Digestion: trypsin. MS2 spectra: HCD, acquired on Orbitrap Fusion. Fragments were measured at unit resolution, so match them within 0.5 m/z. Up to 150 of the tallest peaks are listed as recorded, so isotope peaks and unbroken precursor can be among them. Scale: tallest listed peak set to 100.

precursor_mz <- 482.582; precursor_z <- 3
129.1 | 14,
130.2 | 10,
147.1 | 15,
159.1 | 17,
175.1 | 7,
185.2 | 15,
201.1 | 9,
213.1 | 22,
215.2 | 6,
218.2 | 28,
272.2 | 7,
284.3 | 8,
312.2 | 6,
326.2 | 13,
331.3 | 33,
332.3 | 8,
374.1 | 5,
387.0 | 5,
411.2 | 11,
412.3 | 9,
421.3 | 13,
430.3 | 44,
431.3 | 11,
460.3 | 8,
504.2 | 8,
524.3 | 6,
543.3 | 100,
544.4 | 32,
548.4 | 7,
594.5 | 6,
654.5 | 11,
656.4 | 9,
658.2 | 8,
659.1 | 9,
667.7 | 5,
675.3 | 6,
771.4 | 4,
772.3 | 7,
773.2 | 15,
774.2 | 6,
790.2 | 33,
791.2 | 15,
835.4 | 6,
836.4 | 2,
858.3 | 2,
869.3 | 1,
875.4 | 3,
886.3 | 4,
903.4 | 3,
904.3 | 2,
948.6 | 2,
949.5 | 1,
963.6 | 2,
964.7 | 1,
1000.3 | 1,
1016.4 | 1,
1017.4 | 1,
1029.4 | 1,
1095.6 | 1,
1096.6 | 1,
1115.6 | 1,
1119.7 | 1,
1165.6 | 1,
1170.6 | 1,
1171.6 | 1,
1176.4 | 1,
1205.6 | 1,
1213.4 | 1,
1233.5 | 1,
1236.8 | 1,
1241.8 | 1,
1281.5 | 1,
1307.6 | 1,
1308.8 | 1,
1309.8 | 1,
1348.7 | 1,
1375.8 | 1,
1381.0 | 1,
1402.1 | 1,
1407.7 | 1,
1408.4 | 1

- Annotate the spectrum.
  147.1 [y1 +K] | 218.2 [y2 +A] | 331.3 [y3 +L] | 430.3 [y4 +V] | 543.3 [y5 +I] | 272.2 [y5^2+] | 656.4 [y6 +I] | 771.4 [y7 +D] | 504.2 [b4] | 675.3 [b6 +GN] | 790.2 [b7 +D] | 903.4 [b8 +I] | 1016.4 [b9 +I] | 129.1 [y1-H2O] | 201.1 [y2-NH3] | 658.2 [b6-NH3] | 772.3 [b7-H2O] | 773.2 [b7-NH3] | 886.3 [b8-NH3] | 159.1 [W immonium] | 431.3 [y4 isotope] | 544.4 [y5 isotope] | 774.2 [b7-NH3 isotope] | 791.2 [b7 isotope] | 904.3 [b8 isotope]

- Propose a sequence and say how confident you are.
  WDDSGNDIIVLAK, almost certain

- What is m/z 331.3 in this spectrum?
  The m/z 331.3 peak is y3, meaning the last 3 residues (LAK), charge 1+.